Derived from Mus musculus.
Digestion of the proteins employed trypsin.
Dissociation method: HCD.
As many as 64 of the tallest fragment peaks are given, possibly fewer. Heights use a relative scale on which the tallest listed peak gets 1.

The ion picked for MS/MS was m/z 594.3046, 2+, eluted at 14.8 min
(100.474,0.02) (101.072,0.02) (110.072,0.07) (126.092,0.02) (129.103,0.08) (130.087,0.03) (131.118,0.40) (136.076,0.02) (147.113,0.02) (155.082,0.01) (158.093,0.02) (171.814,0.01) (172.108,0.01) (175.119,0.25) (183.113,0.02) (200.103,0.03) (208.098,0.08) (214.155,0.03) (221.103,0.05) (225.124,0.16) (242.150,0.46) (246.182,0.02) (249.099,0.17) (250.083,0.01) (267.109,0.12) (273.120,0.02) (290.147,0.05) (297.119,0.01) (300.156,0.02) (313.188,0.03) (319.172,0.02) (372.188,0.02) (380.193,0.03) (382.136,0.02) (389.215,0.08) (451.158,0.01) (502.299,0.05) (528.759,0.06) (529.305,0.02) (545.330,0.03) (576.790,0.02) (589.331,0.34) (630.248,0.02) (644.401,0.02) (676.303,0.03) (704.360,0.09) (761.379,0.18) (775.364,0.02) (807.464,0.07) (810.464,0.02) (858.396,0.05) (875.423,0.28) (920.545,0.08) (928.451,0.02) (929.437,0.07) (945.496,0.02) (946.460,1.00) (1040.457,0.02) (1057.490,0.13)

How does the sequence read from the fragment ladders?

The precursor has m/z 594.3046 and charge 2+, which gives a neutral mass of 1186.595 Da.

From the C-terminus, the y series, with water plus one proton (19.018) as its origin:
y1 175.119: +156.101 = R
y2 290.147: +115.028 = D
y3 389.215: +99.068 = V
y4 502.299: +113.084 = L/I
y5 589.331: +87.032 = S
y6 704.360: +115.029 = D
y7 761.379: +57.019 = G
y8 875.423: +114.044 = N
y9 946.460: +71.037 = A
What remains between the final y ion and the whole peptide (MH+)? 241.14 = possibly L/I + Q (order not shown)

The b-ion series, read from the N-terminus, with a start of 1.007 (one proton):
b2 242.150: +241.143 = possibly L/I + Q (order not shown)
b3 313.188: +71.038 = A

Reading, N- to C-terminus: [241.143 Da]ANGDSLVDR (unresolved stretches are given as masses). Read L as L or I.

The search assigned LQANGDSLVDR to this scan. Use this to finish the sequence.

- LQ: calculated 241.143, observed 241.143
Total: 1186.594 Da calculated, 1186.595 Da from the precursor.

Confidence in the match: confident, 99%
Labelled peaks: 946.460 = y9, 242.150 = b2, 589.331 = y5, 875.423 = y8, 175.119 = y1, 761.379 = y7, 225.124 = b2-NH3, 1057.490 = y10-NH3, 704.360 = y6, 389.215 = y3, 929.437 = y9-NH3, 528.759 = y10-H2O++, 858.396 = y8-NH3, 290.147 = y2, 502.299 = y4, 214.155 = a2, 200.103 = int QA, 313.188 = b3, 101.072 = imm Q, 273.120 = y2-NH3, 158.093 = y1-NH3, 928.451 = y9-H2O, 372.188 = y3-NH3, 172.108 = int QA-CO